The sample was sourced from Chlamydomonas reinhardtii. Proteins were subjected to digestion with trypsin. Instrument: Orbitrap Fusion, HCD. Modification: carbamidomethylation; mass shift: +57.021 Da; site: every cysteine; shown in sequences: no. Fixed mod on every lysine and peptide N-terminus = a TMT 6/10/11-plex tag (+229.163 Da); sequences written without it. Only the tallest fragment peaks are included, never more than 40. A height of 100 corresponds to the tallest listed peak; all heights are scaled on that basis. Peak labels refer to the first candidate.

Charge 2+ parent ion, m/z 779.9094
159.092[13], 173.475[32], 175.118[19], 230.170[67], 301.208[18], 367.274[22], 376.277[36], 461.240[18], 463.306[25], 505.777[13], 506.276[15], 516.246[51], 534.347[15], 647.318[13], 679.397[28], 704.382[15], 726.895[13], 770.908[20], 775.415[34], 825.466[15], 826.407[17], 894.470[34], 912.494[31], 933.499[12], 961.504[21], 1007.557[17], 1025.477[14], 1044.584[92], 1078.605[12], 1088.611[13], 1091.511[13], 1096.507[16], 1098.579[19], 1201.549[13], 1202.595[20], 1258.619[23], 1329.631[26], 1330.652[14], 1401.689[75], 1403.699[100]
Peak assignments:
cleaved tag 230.17
y1 376.28
y7 912.49
y2 463.31
y9 1258.62
precursor-H2O²⁺ 770.91
y8 1098.58
b2 461.24
b1 301.21
b8 1096.51
y6 825.47
y3 534.35
b7 1025.48
b3 647.32
imm. W 159.09
Leading candidate: ACWSGSFASK, 99%
Chemical formula: C64[13C]8H109N15[15N]2O19S
Calculated monoisotopic mass: 1557.8015 Da
Precursor mass error: +1.7 ppm
Bond coverage: 7 of 9
Neutral mass: 1557.804 Da